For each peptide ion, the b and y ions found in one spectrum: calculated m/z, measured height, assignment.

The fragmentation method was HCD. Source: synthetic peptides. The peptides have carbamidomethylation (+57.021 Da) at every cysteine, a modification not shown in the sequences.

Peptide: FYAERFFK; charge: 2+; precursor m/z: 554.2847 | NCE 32
147.113 9 y1
294.181 7 y2
311.139 14 b2
382.176 2 b3
399.219 2 y6^2
441.250 2 y3
480.751 21 y7^2
597.351 7 y4
667.320 7 b5
726.393 16 y5
797.430 100 y6
814.388 8 b6
960.494 40 y7

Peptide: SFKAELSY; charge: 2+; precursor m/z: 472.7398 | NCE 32
182.081 100 y1
235.108 6 b2
269.113 44 y2
363.203 4 b3
382.197 2 y3
434.240 11 b4
563.282 25 b5
676.366 24 b6
710.372 14 y6
763.398 10 b7

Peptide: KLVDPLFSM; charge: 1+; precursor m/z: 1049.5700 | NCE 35
150.058 5 y1
237.090 16 y2
242.186 9 b2
341.255 30 b3
384.159 26 y3
456.282 100 b4
497.243 4 y4
553.334 4 b5
594.296 67 y5
666.419 27 b6
709.323 6 y6
813.487 25 b7
900.519 9 b8

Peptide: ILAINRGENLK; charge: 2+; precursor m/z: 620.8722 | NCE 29
147.113 48 y1
227.175 47 b2
260.197 20 y2
298.213 20 b3
374.240 13 y3
472.270 8 y8^2
491.277 10 b9^2
507.788 39 y9^2
564.330 56 y10^2
830.448 24 y7
867.505 26 b8
943.532 24 y8
981.548 38 b9
1014.569 100 y9
1094.632 33 b10
1127.653 14 y10

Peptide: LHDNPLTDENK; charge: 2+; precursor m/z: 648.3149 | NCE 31
147.113 8 y1
251.150 100 b2
261.156 25 y2
366.177 29 b3
390.198 14 y3
480.220 24 b4
505.225 13 y4
523.243 2 y9^2
577.273 8 b5
591.773 89 y10^2
606.273 21 y5
690.357 8 b6
719.357 5 y6
791.405 4 b7
816.410 54 y7
906.432 10 b8
930.453 31 y8
1035.474 10 b9
1045.480 85 y9
1149.517 5 b10
1182.539 2 y10

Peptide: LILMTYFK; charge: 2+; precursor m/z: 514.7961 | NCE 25
227.175 33 b2
294.181 3 y2
340.259 4 b3
401.712 3 y6^2
457.245 1 y3
458.254 1 y7^2
558.292 7 y4
689.333 17 y5
802.417 100 y6
915.501 7 y7

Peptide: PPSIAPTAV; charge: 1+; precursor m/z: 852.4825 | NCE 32
189.123 1 y2
195.113 5 b2
282.145 22 b3
290.171 2 y3
387.224 34 y4
395.229 45 b4
458.261 12 y5
466.266 100 b5
563.319 2 b6
664.366 7 b7
735.404 9 b8
755.430 8 y8